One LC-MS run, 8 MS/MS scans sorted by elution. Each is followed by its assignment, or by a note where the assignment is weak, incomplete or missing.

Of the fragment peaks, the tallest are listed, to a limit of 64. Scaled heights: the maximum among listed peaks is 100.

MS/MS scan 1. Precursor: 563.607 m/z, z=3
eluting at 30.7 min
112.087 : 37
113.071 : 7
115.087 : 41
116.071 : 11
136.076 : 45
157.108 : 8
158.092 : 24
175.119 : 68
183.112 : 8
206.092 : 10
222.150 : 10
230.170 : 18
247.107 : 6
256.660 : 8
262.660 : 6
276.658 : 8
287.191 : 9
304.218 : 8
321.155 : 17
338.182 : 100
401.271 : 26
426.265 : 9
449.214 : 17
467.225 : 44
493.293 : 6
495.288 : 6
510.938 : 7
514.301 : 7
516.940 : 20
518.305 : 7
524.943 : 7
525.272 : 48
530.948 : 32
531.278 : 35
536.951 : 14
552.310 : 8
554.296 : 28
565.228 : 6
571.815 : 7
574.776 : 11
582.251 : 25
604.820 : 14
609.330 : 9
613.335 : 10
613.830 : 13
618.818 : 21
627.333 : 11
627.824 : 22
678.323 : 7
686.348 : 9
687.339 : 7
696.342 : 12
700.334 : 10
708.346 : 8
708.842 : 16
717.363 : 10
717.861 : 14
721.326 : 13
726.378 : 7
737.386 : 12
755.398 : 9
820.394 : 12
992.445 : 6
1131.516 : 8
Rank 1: [+229.1629]-GRS[+79.9663]GGQVRDEYR
Reliability: 99%
Source protein: Nuclear cap-binding protein subunit 2 (NCBP2, P52298)
Assignments: 175.119 -> y1, 338.182 -> y2, 467.225 -> y3, 582.251 -> y4, 287.191 -> b1, 222.150 -> b2++, 157.108 -> y1-H2O, 158.092 -> y1-NH3, 321.155 -> y2-NH3, 449.214 -> y3-H2O, 565.228 -> y4-NH3, 721.326 -> y5-NH3, 820.394 -> y6-NH3, 574.776 -> y10-H3PO4++, 426.265 -> b2-NH3, 256.660 -> b3-H3PO4++, 627.333 -> b10-H3PO4++, 530.948 -> prec-H3PO4+++, 112.087 -> R-NH3 immonium, 136.076 -> Y immonium, 230.170 -> cleaved tag, 531.278 -> prec-H3PO4+++ iso1

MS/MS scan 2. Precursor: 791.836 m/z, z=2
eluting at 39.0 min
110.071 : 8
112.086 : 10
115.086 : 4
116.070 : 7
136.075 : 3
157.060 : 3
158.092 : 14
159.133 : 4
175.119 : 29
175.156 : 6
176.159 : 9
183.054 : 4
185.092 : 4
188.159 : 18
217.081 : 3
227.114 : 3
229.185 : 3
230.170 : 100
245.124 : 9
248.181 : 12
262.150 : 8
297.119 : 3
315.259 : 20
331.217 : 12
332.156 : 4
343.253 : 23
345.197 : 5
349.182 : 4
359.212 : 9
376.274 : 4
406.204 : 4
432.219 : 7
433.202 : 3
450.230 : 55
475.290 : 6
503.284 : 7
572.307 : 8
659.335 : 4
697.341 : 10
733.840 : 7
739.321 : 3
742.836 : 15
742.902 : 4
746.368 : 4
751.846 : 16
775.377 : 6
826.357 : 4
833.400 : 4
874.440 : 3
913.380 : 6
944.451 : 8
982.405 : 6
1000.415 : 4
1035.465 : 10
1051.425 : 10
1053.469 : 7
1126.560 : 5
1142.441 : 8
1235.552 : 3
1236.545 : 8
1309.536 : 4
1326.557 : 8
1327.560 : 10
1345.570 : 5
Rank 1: [+229.1629]-LC[+57.0215]S[+79.9663]SSSSDTSSR
Reliability: 98%
Source protein: Zinc finger C3HC-type protein 1 (ZC3HC1, Q86WB0)
Assignments: 175.119 -> y1, 262.150 -> y2, 349.182 -> y3, 450.230 -> y4, 739.321 -> y7, 826.357 -> y8, 913.380 -> y9, 343.253 -> b1, 503.284 -> b2, 158.092 -> y1-NH3, 245.124 -> y2-NH3, 332.156 -> y3-NH3, 432.219 -> y4-H2O, 433.202 -> y4-NH3, 982.405 -> y10-H3PO4, 1142.441 -> y11-H3PO4, 572.307 -> b3-H3PO4, 659.335 -> b4-H3PO4, 746.368 -> b5-H3PO4, 833.400 -> b6-H3PO4, 1035.465 -> b8-H3PO4, 315.259 -> a1, 475.290 -> a2, 217.081 -> internal DT, 112.086 -> R-NH3 immonium, 230.170 -> cleaved tag

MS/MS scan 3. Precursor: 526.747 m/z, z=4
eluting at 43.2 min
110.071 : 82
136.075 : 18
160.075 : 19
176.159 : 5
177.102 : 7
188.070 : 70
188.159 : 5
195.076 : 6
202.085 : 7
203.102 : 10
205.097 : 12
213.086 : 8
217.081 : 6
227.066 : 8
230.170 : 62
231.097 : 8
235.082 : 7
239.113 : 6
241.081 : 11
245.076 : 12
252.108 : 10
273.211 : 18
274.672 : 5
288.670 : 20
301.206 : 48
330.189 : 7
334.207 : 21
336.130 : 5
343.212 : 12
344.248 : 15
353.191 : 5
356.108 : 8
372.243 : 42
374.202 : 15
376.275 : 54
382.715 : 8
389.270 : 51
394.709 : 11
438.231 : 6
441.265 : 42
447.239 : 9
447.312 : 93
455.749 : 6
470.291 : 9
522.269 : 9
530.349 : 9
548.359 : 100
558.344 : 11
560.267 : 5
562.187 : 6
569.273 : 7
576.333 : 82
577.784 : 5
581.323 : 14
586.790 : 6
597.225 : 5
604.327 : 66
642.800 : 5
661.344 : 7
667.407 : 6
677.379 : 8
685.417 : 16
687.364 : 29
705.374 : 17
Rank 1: [+229.1629]-AAS[+79.9663]YTEEDENHTAK[+229.1629]
Reliability: 95%
Source protein: Desmoglein-2 (DSG2, Q14126)
Assignments: 376.275 -> y1, 447.312 -> y2, 548.359 -> y3, 685.417 -> y4, 343.212 -> y4++, 522.269 -> y7++, 586.790 -> y8++, 301.206 -> b1, 372.243 -> b2, 530.349 -> y3-H2O, 667.407 -> y4-H2O, 334.207 -> y4-H2O++, 455.749 -> y6-H2O++, 577.784 -> y8-H2O++, 642.800 -> y9-NH3++, 441.265 -> b3-H3PO4, 604.327 -> b4-H3PO4, 705.374 -> b5-H3PO4, 273.211 -> a1, 344.248 -> a2, 203.102 -> internal TE-CO, 213.086 -> internal TE-H2O, 217.081 -> internal ED-CO, 227.066 -> internal ED-H2O, 231.097 -> internal TE, 239.113 -> internal HT, 245.076 -> internal ED, 252.108 -> internal NH, 110.071 -> H immonium, 136.075 -> Y immonium, 230.170 -> cleaved tag

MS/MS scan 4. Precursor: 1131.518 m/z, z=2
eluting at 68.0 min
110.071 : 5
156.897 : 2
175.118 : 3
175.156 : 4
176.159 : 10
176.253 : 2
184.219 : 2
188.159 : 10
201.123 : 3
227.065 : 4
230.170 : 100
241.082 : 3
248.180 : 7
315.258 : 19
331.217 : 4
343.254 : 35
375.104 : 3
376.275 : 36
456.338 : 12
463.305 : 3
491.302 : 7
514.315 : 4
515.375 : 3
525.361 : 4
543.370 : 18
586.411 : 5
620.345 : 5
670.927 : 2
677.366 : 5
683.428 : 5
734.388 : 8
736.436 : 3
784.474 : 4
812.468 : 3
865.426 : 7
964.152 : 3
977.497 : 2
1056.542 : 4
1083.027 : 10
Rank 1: [+229.1629]-LLSAS[+79.9663]EEDENMGGEDK[+229.1629]
Reliability: 95%
Source protein: Bromodomain and WD repeat-containing protein 3 (BRWD3, Q6RI45)
Assignments: 376.275 -> y1, 491.302 -> y2, 620.345 -> y3, 677.366 -> y4, 734.388 -> y5, 865.426 -> y6, 343.254 -> b1, 456.338 -> b2, 543.370 -> b3, 525.361 -> b3-H2O, 683.428 -> b5-H3PO4, 812.468 -> b6-H3PO4, 1056.542 -> b8-H3PO4, 315.258 -> a1, 515.375 -> a3, 201.123 -> internal LS, 230.170 -> cleaved tag

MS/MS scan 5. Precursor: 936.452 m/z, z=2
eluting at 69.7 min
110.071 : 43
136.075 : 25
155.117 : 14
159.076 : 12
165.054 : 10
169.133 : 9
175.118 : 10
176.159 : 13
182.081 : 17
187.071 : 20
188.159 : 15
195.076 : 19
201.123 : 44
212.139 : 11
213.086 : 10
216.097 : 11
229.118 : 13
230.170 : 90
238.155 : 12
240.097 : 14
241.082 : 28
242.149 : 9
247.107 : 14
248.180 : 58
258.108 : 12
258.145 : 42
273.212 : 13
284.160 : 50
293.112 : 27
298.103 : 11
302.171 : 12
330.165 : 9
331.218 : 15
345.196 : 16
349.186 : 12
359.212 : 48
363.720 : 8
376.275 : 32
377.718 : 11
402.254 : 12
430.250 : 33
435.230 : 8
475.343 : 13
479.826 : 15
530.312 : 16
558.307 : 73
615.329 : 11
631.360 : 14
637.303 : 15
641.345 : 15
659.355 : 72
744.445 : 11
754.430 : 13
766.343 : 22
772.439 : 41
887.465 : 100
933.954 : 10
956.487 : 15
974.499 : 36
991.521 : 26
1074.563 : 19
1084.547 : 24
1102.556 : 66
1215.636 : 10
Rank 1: [+229.1629]-EAQTLDSQIQETS[+79.9663]I
Reliability: 70%
Also possible: [+229.1629]-EAQTLDSQIQET[+79.9663]SI - 15%
Source protein: Microtubule-associated protein 4 (MAP4, P27816)
Assignments, taking the likeliest candidate: 359.212 -> b1, 430.250 -> b2, 558.307 -> b3, 659.355 -> b4, 772.439 -> b5, 887.465 -> b6, 974.499 -> b7, 1102.556 -> b8, 1215.636 -> b9, 201.123 -> y2-H3PO4, 302.171 -> y3-H3PO4, 641.345 -> b4-H2O, 754.430 -> b5-H2O, 956.487 -> b7-H2O, 1084.547 -> b8-H2O, 331.218 -> a1, 402.254 -> a2, 530.312 -> a3, 631.360 -> a4, 744.445 -> a5, 1074.563 -> a8, 216.097 -> internal SQ, 229.118 -> internal LD, 240.097 -> internal QE-H2O, 242.149 -> internal QI, 258.108 -> internal QE, 330.165 -> internal TLD, 230.170 -> cleaved tag

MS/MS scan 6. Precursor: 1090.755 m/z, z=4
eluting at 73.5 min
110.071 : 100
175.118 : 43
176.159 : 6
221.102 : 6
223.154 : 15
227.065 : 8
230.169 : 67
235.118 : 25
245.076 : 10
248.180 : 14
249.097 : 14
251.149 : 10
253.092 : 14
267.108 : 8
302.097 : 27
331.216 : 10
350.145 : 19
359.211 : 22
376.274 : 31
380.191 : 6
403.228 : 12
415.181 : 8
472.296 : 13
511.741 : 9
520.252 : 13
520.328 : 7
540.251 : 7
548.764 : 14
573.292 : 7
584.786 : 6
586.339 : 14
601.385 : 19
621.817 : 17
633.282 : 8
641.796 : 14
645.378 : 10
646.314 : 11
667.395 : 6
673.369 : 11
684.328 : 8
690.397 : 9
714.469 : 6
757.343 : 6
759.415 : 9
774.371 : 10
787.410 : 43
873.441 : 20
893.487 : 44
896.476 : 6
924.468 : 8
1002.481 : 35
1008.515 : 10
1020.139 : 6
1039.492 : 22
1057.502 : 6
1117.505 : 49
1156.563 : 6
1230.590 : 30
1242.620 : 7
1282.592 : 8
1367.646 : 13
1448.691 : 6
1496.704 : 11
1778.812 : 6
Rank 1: [+229.1629]-ELNSNHDGADETS[+79.9663]EK[+229.1629]EQQEAIEHIDEVQNEIDR
Reliability: 55%
Also possible: [+229.1629]-ELNSNHDGADET[+79.9663]SEK[+229.1629]EQQEAIEHIDEVQNEIDR - 40%
Source protein: Isoform 2 of Protein SET (SET, Q01105-2)
Assignments, taking the likeliest candidate: 175.118 -> y1, 403.228 -> y3, 646.314 -> y5, 774.371 -> y6, 873.441 -> y7, 1002.481 -> y8, 1117.505 -> y9, 1230.590 -> y10, 1367.646 -> y11, 684.328 -> y11++, 1496.704 -> y12, 359.211 -> b1, 472.296 -> b2, 586.339 -> b3, 673.369 -> b4, 787.410 -> b5, 924.468 -> b6, 1039.492 -> b7, 520.252 -> b7++, 548.764 -> b8++, 1282.592 -> b10, 641.796 -> b10++, 757.343 -> y6-NH3, 511.741 -> b7-NH3++, 540.251 -> b8-NH3++, 633.282 -> b10-NH3++, 331.216 -> a1, 645.378 -> a4, 759.415 -> a5, 896.476 -> a6, 223.154 -> internal HI-CO, 227.065 -> internal DE-H2O, 245.076 -> internal DE, 249.097 -> internal EH-H2O, 251.149 -> internal HI, 253.092 -> internal HD, 267.108 -> internal EH, 380.191 -> internal IEH, 110.071 -> H immonium, 230.169 -> cleaved tag

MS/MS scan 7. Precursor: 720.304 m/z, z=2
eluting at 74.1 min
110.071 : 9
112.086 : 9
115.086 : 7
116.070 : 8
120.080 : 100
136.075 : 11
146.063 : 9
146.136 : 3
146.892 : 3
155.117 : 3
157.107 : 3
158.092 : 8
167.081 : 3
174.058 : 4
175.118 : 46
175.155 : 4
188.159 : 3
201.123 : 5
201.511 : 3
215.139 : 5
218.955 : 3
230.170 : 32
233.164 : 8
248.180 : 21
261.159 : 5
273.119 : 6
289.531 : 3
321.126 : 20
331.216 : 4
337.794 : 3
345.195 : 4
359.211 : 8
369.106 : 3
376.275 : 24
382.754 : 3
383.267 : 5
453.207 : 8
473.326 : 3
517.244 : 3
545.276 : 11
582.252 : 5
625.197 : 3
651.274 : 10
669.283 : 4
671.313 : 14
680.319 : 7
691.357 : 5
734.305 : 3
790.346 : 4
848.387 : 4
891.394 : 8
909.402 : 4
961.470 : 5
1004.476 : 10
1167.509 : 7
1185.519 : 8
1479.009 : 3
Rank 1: [+42.0106]-MFLTRS[+79.9663]EYDR
Reliability: 65%
Also possible: [+42.0106]-MFLT[+79.9663]RSEYDR - 35%
Source protein: Proteasome subunit alpha type-5 (PSMA5, P28066)
Assignments, taking the likeliest candidate: 175.118 -> y1, 453.207 -> y3, 582.252 -> y4, 174.058 -> b1, 321.126 -> b2, 691.357 -> b5, 157.107 -> y1-H2O, 158.092 -> y1-NH3, 273.119 -> y2-NH3, 651.274 -> y5-H3PO4, 517.244 -> b4-H2O, 1167.509 -> b9-H3PO4, 146.063 -> a1, 671.313 -> prec-H3PO4++, 215.139 -> internal LT, 233.164 -> internal FL-CO, 261.159 -> internal FL, 112.086 -> R-NH3 immonium, 120.080 -> F immonium, 136.075 -> Y immonium

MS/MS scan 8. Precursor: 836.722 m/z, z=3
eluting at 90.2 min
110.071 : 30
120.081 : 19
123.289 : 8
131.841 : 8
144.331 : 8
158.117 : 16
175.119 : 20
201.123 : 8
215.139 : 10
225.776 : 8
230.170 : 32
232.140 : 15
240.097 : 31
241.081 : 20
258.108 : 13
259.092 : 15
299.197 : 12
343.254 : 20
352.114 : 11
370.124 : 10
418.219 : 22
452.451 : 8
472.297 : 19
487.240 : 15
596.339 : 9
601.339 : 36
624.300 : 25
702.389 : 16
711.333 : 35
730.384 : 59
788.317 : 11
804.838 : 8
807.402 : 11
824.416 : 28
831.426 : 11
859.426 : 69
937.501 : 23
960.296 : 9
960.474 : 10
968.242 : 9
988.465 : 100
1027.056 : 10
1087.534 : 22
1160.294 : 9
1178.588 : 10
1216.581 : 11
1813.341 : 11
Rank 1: [+229.1629]-IEEEEEVEQELLSHS[+79.9663]WGR
Reliability: 99%
Source protein: Inactive tyrosine-protein kinase PRAG1 (PRAG1, Q86YV5)
Assignments: 175.119 -> y1, 232.140 -> y2, 418.219 -> y3, 343.254 -> b1, 472.297 -> b2, 601.339 -> b3, 730.384 -> b4, 859.426 -> b5, 988.465 -> b6, 1087.534 -> b7, 1216.581 -> b8, 487.240 -> y4-H3PO4, 624.300 -> y5-H3PO4, 711.333 -> y6-H3PO4, 824.416 -> y7-H3PO4, 937.501 -> y8-H3PO4, 702.389 -> a4, 831.426 -> a5, 960.474 -> a6, 201.123 -> internal LS, 240.097 -> internal EQ-H2O, 241.081 -> internal EE-H2O, 258.108 -> internal EQ, 259.092 -> internal EE, 110.071 -> H immonium, 230.170 -> cleaved tag

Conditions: Species: Homo sapiens. Sample details: strain: KKU-213; material: biliary tract cancer cells; extract: IMAC phosphopeptide enrichment. Proteolytic enzyme: trypsin. Spectrometer: Q Exactive.